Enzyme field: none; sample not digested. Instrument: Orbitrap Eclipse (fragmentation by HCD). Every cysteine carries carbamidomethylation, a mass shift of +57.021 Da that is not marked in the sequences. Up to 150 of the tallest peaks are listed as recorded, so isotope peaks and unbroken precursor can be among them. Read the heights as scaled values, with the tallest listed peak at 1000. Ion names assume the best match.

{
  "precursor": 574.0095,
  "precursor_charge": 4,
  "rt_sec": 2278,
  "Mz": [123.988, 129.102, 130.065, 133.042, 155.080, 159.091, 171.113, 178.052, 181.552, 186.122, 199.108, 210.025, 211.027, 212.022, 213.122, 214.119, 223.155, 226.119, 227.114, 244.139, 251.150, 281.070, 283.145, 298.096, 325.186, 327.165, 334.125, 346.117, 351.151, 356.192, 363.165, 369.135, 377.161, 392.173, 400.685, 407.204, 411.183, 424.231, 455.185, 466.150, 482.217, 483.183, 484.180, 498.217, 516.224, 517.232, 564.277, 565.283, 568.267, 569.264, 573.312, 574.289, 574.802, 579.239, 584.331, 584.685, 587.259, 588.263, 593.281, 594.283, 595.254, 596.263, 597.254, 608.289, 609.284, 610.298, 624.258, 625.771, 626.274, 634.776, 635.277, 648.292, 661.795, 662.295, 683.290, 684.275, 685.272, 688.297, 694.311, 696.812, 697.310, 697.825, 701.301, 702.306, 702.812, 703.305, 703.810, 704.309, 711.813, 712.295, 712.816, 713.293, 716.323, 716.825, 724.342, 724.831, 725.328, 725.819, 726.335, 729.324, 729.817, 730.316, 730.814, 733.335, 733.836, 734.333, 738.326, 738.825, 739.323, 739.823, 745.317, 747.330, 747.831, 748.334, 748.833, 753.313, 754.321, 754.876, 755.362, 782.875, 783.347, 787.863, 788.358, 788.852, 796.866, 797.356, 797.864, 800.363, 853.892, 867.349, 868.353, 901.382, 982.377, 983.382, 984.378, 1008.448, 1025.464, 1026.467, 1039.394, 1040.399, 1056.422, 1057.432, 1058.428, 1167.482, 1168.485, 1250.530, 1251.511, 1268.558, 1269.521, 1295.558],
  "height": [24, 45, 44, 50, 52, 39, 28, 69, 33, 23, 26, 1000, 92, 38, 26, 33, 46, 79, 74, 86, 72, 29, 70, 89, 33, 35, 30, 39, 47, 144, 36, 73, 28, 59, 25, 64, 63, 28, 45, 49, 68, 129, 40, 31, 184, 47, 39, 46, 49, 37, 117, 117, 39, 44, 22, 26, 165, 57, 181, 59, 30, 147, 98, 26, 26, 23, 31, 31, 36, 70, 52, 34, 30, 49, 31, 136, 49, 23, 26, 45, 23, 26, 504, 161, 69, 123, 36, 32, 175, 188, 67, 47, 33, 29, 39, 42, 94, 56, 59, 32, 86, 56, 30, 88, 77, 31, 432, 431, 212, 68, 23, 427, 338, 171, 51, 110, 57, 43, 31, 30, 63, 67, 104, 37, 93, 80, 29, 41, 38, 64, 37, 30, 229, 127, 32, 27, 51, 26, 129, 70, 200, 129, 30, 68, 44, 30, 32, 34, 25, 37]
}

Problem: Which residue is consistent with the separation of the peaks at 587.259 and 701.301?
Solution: The two peaks differ by 114.042; this matches asparagine (N), residue mass 114.043.

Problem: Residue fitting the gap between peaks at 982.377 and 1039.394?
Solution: The residue mass of glycine (G) is 57.021, which matches the gap of 57.017.

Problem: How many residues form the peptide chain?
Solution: Length: 20 residues.

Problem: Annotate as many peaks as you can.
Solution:
* 356.19 = y(3)
* 516.22 = y(4)
* 587.26 = y(5)
* 701.30 = y(6)
* 351.15 = y(6) 2+
* 800.36 = y(7)
* 400.69 = y(7) 2+
* 1025.46 = y(10)
* 244.14 = b(2)
* 407.20 = b(3)
* 593.28 = b(4)
* 753.31 = b(5)
* 377.16 = b(5) 2+
* 867.35 = b(6)
* 982.38 = b(7)
* 1039.39 = b(8)
* 1167.48 = b(9)
* 1268.56 = b(10)
* 634.78 = b(10) 2+
* 683.29 = b(11) 2+
* 711.81 = b(12) 2+
* 747.33 = b(13) 2+
* 796.87 = b(14) 2+
* 853.89 = b(15) 2+
* 498.22 = y(4)-H2O
* 684.28 = y(6)-NH3
* 783.35 = y(7)-NH3
* 392.17 = y(7)-NH3 2+
* 1008.45 = y(10)-NH3
* 227.11 = b(2)-NH3
* 483.18 = b(7)-NH3 2+
* 1250.53 = b(10)-H2O
* 1251.51 = b(10)-NH3
* 625.77 = b(10)-H2O 2+
* 626.27 = b(10)-NH3 2+
* 738.33 = b(13)-H2O 2+
* 787.86 = b(14)-H2O 2+
* 788.36 = b(14)-NH3 2+
* 565.28 = a(4)
* 155.08 = internal PG
* 171.11 = internal AV
* 186.12 = internal GK
* 199.11 = internal TP
* 214.12 = internal VN
* 223.16 = internal HL-CO
* 226.12 = internal PGA
* 251.15 = internal HL
* 298.10 = internal CH
* 325.19 = internal PGAV
* 327.17 = internal TPGA
* 346.12 = internal NAC
* 369.14 = internal ACH
* 482.22 = internal ACHL
* 133.04 = Imm-C(cam)
* 159.09 = Imm-W
* 517.23 = y(4) isotope
* 588.26 = y(5) isotope
* 594.28 = b(4) isotope
* 635.28 = b(10) 2+ isotope
* 702.31 = y(6) isotope
* 703.31 = y(6) 2nd isotope
* 704.31 = y(6) 3rd isotope
* 738.83 = b(13)-H2O 2+ isotope
* 739.32 = b(13)-H2O 2+ 2nd isotope
* 739.82 = b(13)-H2O 2+ 3rd isotope
* 747.83 = b(13) 2+ isotope
* 748.33 = b(13) 2+ 2nd isotope
* 748.83 = b(13) 2+ 3rd isotope
* 754.32 = b(5) isotope
* 868.35 = b(6) isotope
* 983.38 = b(7) isotope
* 984.38 = b(7) 2nd isotope
* 1026.47 = y(10) isotope
* 1040.40 = b(8) isotope
* 1168.49 = b(9) isotope

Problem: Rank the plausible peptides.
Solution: SRYWCNDGKTPGAVNACHLS - secure

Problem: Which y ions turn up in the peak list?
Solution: y3, y4, y5, y6, y7 and y10.

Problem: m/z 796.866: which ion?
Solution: The peak at m/z 796.866 comes from b(14) 2+, that is, the first 14 residues (SRYWCNDGKTPGAV), charge 2+.

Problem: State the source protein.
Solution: Lysozyme C (LYZ, P61626), residues 79 to 98.

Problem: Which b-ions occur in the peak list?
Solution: b2, b3, b4, b5, b6, b7, b8, b9, b10, b11, b12, b13, b14 and b15.